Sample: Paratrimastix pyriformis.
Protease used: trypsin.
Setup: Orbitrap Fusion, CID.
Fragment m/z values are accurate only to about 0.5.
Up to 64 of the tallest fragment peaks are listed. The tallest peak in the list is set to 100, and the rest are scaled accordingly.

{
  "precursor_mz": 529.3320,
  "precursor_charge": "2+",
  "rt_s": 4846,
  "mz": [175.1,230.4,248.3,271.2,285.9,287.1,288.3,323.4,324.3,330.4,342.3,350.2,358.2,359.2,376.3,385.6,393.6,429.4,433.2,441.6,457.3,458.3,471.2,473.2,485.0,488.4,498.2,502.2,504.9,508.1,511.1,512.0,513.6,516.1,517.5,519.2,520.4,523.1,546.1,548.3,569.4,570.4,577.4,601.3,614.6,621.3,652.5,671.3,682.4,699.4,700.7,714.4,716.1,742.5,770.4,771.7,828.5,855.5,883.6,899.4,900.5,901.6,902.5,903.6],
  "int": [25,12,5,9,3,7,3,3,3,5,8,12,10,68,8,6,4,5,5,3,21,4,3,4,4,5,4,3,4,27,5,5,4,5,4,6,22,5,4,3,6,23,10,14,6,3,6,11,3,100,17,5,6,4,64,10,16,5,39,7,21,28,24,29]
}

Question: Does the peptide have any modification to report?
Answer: Yes, record a TMT 6/10/11-plex tag on the N-terminus.

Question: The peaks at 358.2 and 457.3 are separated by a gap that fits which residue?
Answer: Spacing 99.1 -> valine (V), residue mass 99.1.

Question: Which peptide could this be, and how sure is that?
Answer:
- [TMT6plex]-GAVIEALR 0.99

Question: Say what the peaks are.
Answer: 175.1 -> y1 | 271.2 -> y2-NH3 | 287.1 -> b1 | 358.2 -> b2 | 359.2 -> y3 | 429.4 -> a3 | 457.3 -> b3 | 458.3 -> b3 M+1 | 488.4 -> y4 | 520.4 -> precursor-H2O²⁺ | 570.4 -> b4 | 601.3 -> y5 | 699.4 -> b5 | 742.5 -> a6 | 770.4 -> b6 | 855.5 -> a7 | 883.6 -> b7

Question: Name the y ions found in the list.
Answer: y1, y3, y4 and y5.